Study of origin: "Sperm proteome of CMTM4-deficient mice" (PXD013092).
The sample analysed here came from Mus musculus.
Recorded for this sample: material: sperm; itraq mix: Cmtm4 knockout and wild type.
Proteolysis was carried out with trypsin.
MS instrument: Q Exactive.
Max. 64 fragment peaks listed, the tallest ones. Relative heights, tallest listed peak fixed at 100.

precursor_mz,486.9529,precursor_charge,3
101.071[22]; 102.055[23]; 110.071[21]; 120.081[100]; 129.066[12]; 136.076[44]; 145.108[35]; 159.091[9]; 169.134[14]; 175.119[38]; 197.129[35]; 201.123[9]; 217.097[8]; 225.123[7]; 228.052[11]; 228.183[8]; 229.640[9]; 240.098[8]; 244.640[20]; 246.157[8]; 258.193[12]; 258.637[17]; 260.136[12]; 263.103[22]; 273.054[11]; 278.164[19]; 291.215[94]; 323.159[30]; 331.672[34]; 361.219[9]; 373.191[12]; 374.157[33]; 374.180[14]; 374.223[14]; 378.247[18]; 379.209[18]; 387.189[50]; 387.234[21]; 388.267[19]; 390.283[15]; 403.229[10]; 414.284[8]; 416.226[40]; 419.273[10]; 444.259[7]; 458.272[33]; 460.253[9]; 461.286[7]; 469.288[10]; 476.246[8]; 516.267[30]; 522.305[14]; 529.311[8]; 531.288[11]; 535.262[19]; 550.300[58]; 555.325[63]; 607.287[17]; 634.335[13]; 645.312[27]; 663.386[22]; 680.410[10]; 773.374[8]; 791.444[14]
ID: (itraq4)-LEYLQIPPVSR
Assignment confidence: high, 99%
Also possible: -
Calculated monoisotopic mass: 1457.8364 Da
Precursor mass error: +0.3 ppm
Share of listed intensity explained: 32%
Bonds covered: 9 of 10
Source protein: Derlin-2 (Derl2, Q8BNI4)
Location: 8-18
Taxon: Mus musculus
Residues whose order the peaks leave open: V9-S10
Fragment ions:
ion	m/z
y5	555.33
b3	550.30
immonium Y	136.08
y1	175.12
intact tag	145.11
y4	458.27
immonium E	102.06
b4	663.39
immonium Q	101.07
b2	387.23
y5++	278.16
a3	522.31
b5	791.44
b1	258.19
y4++	229.64
y3	361.22